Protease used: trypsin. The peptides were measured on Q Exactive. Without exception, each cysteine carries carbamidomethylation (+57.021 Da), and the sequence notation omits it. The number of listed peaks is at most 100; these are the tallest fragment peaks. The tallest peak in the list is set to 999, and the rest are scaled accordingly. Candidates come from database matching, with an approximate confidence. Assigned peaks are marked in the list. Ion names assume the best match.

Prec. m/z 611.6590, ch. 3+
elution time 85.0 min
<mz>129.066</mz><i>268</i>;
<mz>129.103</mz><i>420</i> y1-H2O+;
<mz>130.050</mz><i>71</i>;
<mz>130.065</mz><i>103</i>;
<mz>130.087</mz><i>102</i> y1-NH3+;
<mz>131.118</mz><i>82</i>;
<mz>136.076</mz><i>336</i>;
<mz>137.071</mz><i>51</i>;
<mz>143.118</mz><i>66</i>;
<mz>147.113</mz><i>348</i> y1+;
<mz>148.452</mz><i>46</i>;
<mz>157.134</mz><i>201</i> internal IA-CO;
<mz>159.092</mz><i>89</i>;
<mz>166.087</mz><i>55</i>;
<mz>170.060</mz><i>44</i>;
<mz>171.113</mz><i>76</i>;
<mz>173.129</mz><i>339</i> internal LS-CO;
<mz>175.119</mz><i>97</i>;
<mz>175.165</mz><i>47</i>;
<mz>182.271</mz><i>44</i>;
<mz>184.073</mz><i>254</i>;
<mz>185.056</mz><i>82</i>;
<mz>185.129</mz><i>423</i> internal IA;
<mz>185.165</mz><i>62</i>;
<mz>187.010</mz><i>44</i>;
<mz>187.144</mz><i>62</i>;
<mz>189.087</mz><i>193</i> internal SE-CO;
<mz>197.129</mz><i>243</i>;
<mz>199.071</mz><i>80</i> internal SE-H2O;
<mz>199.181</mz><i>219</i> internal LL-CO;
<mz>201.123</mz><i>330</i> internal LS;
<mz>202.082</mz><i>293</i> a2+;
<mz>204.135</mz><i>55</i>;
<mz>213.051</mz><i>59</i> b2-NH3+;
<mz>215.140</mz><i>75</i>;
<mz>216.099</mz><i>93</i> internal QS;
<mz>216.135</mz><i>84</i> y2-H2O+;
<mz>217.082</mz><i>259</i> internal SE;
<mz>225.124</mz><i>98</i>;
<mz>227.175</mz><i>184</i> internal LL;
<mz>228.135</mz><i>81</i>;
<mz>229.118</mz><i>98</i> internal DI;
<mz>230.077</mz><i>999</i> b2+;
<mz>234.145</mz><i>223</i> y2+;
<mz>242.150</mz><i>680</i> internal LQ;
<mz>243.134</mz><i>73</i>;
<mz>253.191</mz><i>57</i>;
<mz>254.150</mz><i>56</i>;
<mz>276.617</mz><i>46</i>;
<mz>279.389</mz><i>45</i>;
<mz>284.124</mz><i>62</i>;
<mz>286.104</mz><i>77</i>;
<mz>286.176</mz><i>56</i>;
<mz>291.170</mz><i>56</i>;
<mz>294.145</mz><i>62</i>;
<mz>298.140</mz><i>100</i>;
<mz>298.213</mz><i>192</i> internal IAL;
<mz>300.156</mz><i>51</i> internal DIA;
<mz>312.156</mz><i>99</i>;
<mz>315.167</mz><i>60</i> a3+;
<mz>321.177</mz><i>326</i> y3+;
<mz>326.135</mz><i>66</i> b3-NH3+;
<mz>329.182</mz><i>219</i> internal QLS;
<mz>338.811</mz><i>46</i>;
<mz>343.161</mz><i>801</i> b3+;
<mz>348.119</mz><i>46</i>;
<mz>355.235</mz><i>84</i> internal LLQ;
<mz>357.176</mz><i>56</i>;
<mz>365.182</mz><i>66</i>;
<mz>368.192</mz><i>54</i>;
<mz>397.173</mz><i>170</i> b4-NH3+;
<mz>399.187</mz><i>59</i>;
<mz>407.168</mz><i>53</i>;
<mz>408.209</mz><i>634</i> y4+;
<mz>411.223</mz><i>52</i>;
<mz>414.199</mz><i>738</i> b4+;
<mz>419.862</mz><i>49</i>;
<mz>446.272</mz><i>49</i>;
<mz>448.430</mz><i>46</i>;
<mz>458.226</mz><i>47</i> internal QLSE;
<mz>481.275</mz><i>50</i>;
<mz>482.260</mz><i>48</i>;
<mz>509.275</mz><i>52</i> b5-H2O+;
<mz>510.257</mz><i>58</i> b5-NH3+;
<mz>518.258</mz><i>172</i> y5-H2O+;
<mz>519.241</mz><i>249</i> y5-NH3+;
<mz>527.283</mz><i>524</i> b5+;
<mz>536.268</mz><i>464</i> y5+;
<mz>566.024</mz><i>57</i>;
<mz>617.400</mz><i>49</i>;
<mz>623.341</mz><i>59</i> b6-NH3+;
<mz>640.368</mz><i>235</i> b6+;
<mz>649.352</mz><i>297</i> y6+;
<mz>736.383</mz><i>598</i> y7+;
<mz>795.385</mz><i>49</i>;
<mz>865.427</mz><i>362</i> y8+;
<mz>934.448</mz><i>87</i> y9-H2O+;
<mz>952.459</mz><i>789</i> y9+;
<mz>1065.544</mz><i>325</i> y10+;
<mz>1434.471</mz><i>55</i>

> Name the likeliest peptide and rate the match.
NDIALLQLSESIQSSSK
Confidence: 99%

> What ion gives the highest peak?
Assignment for m/z 230.077: b2+, i.e. the first 2 residues (ND), charge 1+.

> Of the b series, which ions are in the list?
b2, b3, b4, b5 and b6.

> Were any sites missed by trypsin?
Missed sites: 0.

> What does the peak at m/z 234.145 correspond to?
The peak at m/z 234.145 is assigned to y2+, which represents the last 2 residues (SK), charge 1+.